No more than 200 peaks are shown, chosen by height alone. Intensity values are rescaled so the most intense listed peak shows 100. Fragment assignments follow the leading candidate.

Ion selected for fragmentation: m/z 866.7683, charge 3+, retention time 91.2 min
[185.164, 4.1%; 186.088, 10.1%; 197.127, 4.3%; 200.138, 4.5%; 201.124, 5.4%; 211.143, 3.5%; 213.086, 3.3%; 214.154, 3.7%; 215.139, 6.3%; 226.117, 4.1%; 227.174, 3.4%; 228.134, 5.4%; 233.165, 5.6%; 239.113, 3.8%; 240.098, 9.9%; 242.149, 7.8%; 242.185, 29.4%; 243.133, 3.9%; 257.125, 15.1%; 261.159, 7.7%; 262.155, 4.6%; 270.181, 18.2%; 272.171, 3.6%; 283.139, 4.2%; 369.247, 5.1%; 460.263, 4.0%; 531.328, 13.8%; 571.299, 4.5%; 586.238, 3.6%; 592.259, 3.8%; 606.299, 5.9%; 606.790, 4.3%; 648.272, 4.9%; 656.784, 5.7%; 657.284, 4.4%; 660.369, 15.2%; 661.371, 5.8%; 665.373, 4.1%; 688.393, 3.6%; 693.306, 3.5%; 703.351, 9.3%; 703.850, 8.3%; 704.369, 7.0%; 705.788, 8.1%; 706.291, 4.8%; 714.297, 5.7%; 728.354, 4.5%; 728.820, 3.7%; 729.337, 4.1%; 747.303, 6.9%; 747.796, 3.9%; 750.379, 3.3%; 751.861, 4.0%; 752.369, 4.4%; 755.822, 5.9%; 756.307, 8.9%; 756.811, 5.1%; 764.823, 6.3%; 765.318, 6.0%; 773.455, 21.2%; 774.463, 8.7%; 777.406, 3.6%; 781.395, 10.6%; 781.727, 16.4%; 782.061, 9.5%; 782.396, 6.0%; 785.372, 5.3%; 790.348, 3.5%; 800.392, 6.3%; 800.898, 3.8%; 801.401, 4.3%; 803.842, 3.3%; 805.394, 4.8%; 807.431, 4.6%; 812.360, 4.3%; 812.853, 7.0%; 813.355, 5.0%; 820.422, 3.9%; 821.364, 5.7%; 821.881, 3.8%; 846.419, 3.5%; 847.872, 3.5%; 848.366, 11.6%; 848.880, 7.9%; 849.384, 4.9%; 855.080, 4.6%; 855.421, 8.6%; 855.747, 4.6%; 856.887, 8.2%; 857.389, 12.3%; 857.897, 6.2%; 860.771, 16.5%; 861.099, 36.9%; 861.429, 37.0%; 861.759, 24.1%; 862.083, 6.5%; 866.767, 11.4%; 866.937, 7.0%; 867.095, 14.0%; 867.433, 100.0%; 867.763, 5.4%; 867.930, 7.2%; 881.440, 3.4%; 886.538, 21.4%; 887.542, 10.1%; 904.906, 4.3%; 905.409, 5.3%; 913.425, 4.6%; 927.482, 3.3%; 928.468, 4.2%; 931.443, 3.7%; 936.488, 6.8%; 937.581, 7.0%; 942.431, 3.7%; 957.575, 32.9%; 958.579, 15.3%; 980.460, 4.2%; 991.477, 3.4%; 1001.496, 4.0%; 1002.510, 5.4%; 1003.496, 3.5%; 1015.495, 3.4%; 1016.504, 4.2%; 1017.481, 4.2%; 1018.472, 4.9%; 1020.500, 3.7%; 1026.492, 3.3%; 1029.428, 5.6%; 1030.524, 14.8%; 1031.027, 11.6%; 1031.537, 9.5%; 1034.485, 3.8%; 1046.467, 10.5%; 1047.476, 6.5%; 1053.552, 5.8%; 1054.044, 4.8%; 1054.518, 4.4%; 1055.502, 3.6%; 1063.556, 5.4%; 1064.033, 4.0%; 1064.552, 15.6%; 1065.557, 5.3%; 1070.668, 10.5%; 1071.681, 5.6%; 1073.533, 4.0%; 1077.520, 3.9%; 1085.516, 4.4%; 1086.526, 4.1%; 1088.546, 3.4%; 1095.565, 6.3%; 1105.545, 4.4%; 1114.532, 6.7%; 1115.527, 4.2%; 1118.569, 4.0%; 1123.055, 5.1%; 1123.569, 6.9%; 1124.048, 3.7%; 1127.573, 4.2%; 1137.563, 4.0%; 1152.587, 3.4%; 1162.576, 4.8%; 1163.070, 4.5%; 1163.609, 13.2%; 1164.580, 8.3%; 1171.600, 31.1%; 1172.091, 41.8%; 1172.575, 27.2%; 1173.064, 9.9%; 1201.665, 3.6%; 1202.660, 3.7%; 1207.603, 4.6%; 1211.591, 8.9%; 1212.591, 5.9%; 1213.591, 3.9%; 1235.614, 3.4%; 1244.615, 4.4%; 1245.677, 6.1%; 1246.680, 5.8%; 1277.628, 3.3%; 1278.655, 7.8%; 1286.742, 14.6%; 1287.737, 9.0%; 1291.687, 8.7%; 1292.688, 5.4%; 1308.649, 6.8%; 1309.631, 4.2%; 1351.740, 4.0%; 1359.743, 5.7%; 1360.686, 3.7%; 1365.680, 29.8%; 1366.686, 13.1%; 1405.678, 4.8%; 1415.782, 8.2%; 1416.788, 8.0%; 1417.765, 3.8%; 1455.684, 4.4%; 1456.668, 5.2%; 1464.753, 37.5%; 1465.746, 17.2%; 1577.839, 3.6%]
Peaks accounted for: no ion series assigned
Call: not identified
Measured neutral mass: 2597.283 Da

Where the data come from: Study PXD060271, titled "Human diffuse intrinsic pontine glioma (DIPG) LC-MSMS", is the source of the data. In terms of species, the sample is from Homo sapiens. Peptides were produced with trypsin as the protease. The instrument in this experiment was Q Exactive HF; ions were fragmented by HCD.